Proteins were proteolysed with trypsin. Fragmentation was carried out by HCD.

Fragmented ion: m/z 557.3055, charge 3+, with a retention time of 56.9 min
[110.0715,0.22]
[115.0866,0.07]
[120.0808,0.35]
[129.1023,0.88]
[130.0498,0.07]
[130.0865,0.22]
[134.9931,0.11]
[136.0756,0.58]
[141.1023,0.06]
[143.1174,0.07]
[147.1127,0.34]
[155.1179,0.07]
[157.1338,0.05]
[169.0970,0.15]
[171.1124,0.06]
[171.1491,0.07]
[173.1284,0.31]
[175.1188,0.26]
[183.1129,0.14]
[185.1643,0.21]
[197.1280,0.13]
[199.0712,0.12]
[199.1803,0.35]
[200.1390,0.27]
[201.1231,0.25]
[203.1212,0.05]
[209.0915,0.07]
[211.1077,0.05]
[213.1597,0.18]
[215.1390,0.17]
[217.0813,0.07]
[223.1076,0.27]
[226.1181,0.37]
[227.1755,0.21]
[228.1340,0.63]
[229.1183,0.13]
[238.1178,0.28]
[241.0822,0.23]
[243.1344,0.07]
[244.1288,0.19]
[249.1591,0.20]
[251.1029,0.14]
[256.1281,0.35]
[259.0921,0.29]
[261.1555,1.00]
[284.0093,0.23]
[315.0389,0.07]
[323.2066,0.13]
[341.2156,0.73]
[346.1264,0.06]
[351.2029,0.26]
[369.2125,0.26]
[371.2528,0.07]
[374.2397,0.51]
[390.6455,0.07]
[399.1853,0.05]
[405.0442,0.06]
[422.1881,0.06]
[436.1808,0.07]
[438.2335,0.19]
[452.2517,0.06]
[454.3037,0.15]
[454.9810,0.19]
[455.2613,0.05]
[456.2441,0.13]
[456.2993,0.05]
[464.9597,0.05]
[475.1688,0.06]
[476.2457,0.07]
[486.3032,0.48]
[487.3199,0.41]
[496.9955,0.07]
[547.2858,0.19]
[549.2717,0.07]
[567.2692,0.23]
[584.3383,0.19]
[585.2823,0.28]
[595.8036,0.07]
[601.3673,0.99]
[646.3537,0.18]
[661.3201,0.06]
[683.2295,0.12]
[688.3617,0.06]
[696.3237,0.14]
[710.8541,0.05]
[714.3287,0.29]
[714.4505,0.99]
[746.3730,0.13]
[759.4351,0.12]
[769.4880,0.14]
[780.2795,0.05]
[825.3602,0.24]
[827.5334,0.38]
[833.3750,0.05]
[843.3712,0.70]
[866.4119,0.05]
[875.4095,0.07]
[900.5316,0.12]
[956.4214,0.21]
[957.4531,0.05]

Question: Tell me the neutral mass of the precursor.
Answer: The calculation (m/z − 1.00728) × 3 returns 1668.895 Da.

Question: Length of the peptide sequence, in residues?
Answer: It contains 15 residues.

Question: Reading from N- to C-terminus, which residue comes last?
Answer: Lysine, written K.

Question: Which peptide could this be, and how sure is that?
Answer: PASISEEELLNLINK
Confidence in the match: firm, 99%

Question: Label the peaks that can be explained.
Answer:
y1-H2O	129.1023
y1-NH3	130.0865
a2	141.1023
y1	147.1127
b2	169.0970
internal-SI-CO	173.1284
internal-SI-H2O	183.1129
internal-SE-H2O	199.0712
internal-LL-CO	199.1803
internal-SI	201.1231
internal-EL-CO	215.1390
internal-SE	217.0813
internal-LL	227.1755
a3	228.1340
b3-H2O	238.1178
internal-EE-H2O	241.0822
internal-EL	243.1344
y2-NH3	244.1288
b3	256.1281
internal-EE	259.0921
y2	261.1555
a4	341.2156
internal-SEE	346.1264
b4-H2O	351.2029
b4	369.2125
y3	374.2397
b5-H2O	438.2335
internal-LLNL	454.3037
internal-NLIN	455.2613
b5	456.2441
internal-SEEE	475.1688
y4	487.3199
y5-NH3	584.3383
b6	585.2823
y5	601.3673
b7-H2O	696.3237
b7	714.3287
y6	714.4505
b8-H2O	825.3602
y7	827.5334
b8	843.3712

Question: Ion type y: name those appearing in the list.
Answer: y1, y2, y3, y4, y5, y6 and y7.

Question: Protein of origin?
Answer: Bifunctional methylenetetrahydrofolate dehydrogenase/cyclohydrolase, mitochondrial (MTHFD2, P13995), residues 105 to 119.

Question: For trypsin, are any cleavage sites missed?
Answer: None were missed.